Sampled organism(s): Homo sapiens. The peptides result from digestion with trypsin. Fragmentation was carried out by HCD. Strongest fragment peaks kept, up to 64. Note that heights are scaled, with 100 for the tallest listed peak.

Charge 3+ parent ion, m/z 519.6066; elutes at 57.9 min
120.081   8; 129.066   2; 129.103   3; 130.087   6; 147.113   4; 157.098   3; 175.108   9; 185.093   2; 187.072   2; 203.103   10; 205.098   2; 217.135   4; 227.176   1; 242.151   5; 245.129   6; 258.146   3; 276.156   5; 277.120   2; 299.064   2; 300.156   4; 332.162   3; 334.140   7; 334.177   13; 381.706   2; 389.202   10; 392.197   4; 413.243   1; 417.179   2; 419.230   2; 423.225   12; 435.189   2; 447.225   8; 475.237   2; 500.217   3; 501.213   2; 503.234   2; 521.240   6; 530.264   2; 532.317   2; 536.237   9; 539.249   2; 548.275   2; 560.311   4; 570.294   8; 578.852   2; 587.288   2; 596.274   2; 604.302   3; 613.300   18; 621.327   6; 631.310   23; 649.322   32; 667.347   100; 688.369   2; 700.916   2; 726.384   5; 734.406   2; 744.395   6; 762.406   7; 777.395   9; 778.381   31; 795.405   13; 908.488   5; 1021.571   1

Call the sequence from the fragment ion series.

Neutral mass 1555.798 Da (precursor m/z 519.6066, 3+).

y ions, from the C-terminus, starting at water plus a proton (19.018):
y1 147.113: +128.095 = K
y2 276.156: +129.043 = E
y3 423.225: +147.069 = F
y4 570.294: +147.069 = F
y5 667.347: +97.053 = P
y6 795.405: +128.058 = Q
y7 908.488: +113.083 = L/I
y8 1021.571: +113.083 = L/I
Subtract the last y ion from the whole peptide (MH+): 535.23 = a stretch of undetermined residues

b series read N-terminus first; origin at a proton (1.007):
b2 203.103: +202.096 = a gap that could be A + M, or T + T
b? 536.237: +333.134 = a gap that could be F + W, or M(+15.99) + W
b? 649.322: +113.085 = L/I
b? 762.406: +113.084 = L/I

The steps fix [202.096][333.134]LLQPFFEK, where a mass stands for residues that they leave open. Read L as L or I.

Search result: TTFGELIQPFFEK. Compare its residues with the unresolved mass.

202.096 = TT (calculated 202.095)
333.134 = FGE (calculated 333.132)
The whole peptide comes to 1555.792 Da, against 1555.798 measured.

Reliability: 99%
Ion assignments: 147.113 y1, 276.156 y2, 423.225 y3, 570.294 y4, 667.347 y5, 334.177 y5^2+, 795.405 y6, 908.488 y7, 1021.571 y8, 203.103 b2, 536.237 b5, 649.322 b6, 762.406 b7, 129.103 y1-H2O, 130.087 y1-NH3, 258.146 y2-H2O, 777.395 y6-H2O, 778.381 y6-NH3, 389.202 y6-H2O^2+, 185.093 b2-H2O, 332.162 b3-H2O, 631.310 b6-H2O, 744.395 b7-H2O, 175.108 a2, 621.327 a6, 734.406 a7, 187.072 internal GE, 205.098 internal FG, 217.135 internal PF-CO, 227.176 internal LI, 242.151 internal IQ, 245.129 internal PF, 277.120 internal FE, 300.156 internal GEL, 334.140 internal FGE, 392.197 internal PFF, 413.243 internal GELI, 435.189 internal TFGE, 447.225 internal FGEL, 521.240 internal PFFE, 120.081 immonium F